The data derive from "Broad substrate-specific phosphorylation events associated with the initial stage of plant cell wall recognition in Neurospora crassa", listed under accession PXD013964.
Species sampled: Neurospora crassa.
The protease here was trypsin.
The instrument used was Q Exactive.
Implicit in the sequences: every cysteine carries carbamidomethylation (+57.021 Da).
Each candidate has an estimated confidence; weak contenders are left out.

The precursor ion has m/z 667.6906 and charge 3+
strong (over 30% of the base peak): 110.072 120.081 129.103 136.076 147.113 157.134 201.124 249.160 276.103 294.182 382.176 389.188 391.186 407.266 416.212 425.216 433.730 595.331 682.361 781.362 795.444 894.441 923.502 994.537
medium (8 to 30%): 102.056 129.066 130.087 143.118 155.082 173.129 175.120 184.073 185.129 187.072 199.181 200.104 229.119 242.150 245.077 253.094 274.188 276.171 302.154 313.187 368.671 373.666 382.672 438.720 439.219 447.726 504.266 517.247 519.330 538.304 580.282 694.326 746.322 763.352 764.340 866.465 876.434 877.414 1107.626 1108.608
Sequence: GKHDAANSILAGALSGMLFK (0.99)
Elemental formula: C88H145N25O26S | Monoisotopic mass: 2000.0513 Da | Precursor mass error: -0.7 ppm | Matched intensity: 74% | Bond coverage: 13 of 19 | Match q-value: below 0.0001 | Protein's organism: Neurospora crassa | Observed mass: 2000.050 Da | Order not fixed by the main ion series: G1-A6, G12-A13
Peak labels:
  110.072 Imm-H
  120.081 Imm-F
  129.066 AG internal
  129.103 y1-18
  130.087 y1-17
  147.113 y1
  157.134 LA-28 internal
  173.129 SI-28 internal
  185.129 LA internal
  187.072 DA internal
  200.104 AGA internal
  201.124 SI internal
  242.150 LAG internal
  253.094 HD internal
  276.103 SGM internal
  276.171 y2-18
  294.182 y2
  302.154 GML internal
  313.187 LAGA internal
  382.176 b8-18^2
  382.672 b8-17^2
  389.188 LSGM internal
  391.186 b8^2
  407.266 y3
  438.720 b9-18^2
  439.219 b9-17^2
  447.726 b9^2
  504.266 b10^2
  538.304 y4
  580.282 b6
  595.331 y5
  682.361 y6
  694.326 b7
  763.352 b8-18
  764.340 b8-17
  781.362 b8
  795.444 y7
  876.434 b9-18
  877.414 b9-17
  894.441 b9
  923.502 y9
  994.537 y10
  1107.626 y11